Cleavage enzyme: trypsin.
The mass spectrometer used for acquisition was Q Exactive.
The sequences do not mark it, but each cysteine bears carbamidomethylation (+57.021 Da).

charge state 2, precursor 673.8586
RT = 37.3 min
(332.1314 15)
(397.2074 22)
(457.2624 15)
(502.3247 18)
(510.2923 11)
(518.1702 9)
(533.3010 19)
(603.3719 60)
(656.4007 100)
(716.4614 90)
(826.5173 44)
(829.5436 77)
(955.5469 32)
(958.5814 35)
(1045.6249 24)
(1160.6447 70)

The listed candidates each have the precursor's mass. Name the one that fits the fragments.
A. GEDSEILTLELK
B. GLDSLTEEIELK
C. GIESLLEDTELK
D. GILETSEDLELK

Select A (GEDSEILTLELK).

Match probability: 99%
Peak labels:
  502.3247 y4
  603.3719 y5
  716.4614 y6
  829.5436 y7
  958.5814 y8
  1045.6249 y9
  1160.6447 y10
  518.1702 b5